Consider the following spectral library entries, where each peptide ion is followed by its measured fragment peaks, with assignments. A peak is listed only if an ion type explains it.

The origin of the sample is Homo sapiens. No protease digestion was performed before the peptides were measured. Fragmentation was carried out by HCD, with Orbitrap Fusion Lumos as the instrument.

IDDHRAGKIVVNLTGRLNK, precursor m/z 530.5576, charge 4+
    110.07/0.44 [immonium H]
    129.10/0.89 [y1-H2O]
    147.11/0.10 [y1]
    201.12/0.25 [a2]
    229.12/0.19 [b2]
    344.71/0.14 [y6(2+)]
    447.23/0.20 [b8(2+)]
    458.27/0.09 [y8(2+)]
    473.53/0.12 [y17(4+)]
    473.78/0.18 [y17(4+) 13C]
    494.77/0.11 [b9-H2O(2+)]
    503.78/0.14 [b9(2+)]
    507.81/0.17 [y9(2+)]
    526.06/0.19 [precursor-H2O(4+)]
    526.31/0.48 [precursor-NH3(4+)]
    526.56/0.40 [precursor-NH3(4+) 13C]
    553.31/0.18 [b10(2+)]
    557.34/0.18 [y10(2+)]
    570.34/0.10 [y5-NH3]
    587.36/0.52 [y5]
    592.69/0.42 [y16(3+)]
    593.03/0.54 [y16(3+) 13C]
    602.84/0.17 [b11(2+)]
    613.88/0.09 [y11(2+)]
    631.04/0.30 [y17(3+)]
    651.36/0.10 [b12-NH3(2+)]
    658.38/0.20 [b18(3+)]
    659.87/0.37 [b12(2+)]
    669.38/1.00 [y18(3+)]
    688.41/0.84 [y6]
    801.49/0.25 [y7]
    893.46/0.13 [b8]
    898.52/0.09 [y8-NH3]
    915.54/0.36 [y8]
    1014.61/0.11 [y9]
ID confidence: 99%

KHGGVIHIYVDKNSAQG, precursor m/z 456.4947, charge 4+
    110.07/0.60 [immonium H]
    136.08/0.22 [immonium Y]
    186.09/0.09 [y2-H2O]
    187.07/1.00 [y2-NH3]
    204.10/0.05 [y2]
    249.14/0.06 [b2-NH3]
    266.16/0.11 [b2]
    351.18/0.06 [int(HGGV)]
    356.70/0.14 [b7-NH3(2+)]
    365.21/0.58 [b7(2+)]
    413.24/0.07 [b8-NH3(2+)]
    421.75/0.26 [b8(2+)]
    494.77/0.06 [b9-NH3(2+)]
    503.28/0.26 [b9(2+)]
    527.30/0.05 [int(IHIY)]
    552.82/0.11 [b10(2+)]
    575.33/0.06 [b6-NH3]
    592.36/0.12 [b6]
    601.32/0.11 [b11-H2O(2+)]
    610.33/0.22 [b11(2+)]
    674.38/0.06 [b12(2+)]
    702.30/0.06 [y7-NH3]
    729.42/0.23 [b7]
    842.50/0.05 [b8]
ID confidence: 99%

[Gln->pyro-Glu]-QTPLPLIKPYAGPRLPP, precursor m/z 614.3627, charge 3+
    116.07/0.05 [y1]
    136.08/0.24 [immonium Y]
    185.09/0.04 [a2]
    213.12/0.13 [y2]
    292.13/0.31 [b3-H2O]
    310.14/0.41 [b3]
    324.23/0.18 [int(LPL)]
    395.23/0.08 [a4]
    423.22/0.10 [b4]
    452.32/0.09 [int(PLIK)]
    484.27/0.07 [y9(2+)]
    548.32/0.20 [y10(2+)]
    604.86/0.09 [y11(2+)]
    633.36/0.04 [b6]
    636.38/0.15 [y6]
    661.41/0.08 [y12(2+)]
    661.90/0.09 [y12(2+) 13C]
    707.42/0.10 [y7]
    709.93/1.00 [y13(2+)]
    758.44/0.05 [b14(2+)]
    766.47/0.04 [y14(2+)]
    766.97/0.04 [y14(2+) 13C]
    814.99/0.04 [b15(2+)]
    870.49/0.06 [y8]
    967.54/0.78 [y9]
    1095.63/0.10 [y10]
    1208.72/0.04 [y11]
ID confidence: 99%